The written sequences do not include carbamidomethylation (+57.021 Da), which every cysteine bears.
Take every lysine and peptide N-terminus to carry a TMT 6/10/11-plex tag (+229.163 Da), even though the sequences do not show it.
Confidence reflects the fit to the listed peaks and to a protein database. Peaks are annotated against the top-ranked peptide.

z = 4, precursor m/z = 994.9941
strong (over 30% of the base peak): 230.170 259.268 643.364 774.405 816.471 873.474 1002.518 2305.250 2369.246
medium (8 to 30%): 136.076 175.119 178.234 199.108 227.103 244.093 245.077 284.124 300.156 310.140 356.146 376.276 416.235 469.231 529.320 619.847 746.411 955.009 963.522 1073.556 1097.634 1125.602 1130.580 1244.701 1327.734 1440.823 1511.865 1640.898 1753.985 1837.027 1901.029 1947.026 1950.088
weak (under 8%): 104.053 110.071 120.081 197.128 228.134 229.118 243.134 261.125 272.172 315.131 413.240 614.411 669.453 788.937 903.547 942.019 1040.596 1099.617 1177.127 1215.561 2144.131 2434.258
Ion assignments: 175.119 y1; 903.547 y5; 1097.634 y7; 1244.701 y8; 416.235 b2; 529.320 b3; 643.364 b4; 774.405 b5; 873.474 b6; 1002.518 b7; 1073.556 b8; 1130.580 b9; 1327.734 y9-64; 1440.823 y10-64; 1511.865 y11-64; 1640.898 y12-64; 1753.985 y13-64; 1901.029 y14-64; 1947.026 y14-18; 2369.246 y18-64; 746.411 a5; 244.093 int GAD; 300.156 int VEA; 315.131 int AGAD; 356.146 int PEE; 469.231 int PEEI; 104.053 imm M; 110.071 imm H; 120.081 imm F; 230.170 whole tag
Sequence: DAINMVEAGADEVPEEIM(ox)LEAIM(ox)FGHEEIKR (highly likely, 90%)
Chemical formula: C166[13C]8H280N40[15N]2O57S3; Theoretical neutral mass: 3975.9674 Da; Precursor error: -5.0 ppm; Matched intensity: 59%; Bonds covered: 12 of 30; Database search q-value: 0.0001; Protein's organism: Bacillus subtilis; Order not fixed by the main ion series: D1-A2, A10-M23, G25-H26, E27-K30

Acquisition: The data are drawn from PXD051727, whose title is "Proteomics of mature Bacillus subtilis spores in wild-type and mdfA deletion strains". Sample species: Bacillus subtilis PY79. The sample: strain: PY79; material: mature spores; extract: high pH reversed-phase peptide fraction; fraction: 3. For digestion, trypsin was used. Spectra from Orbitrap Fusion.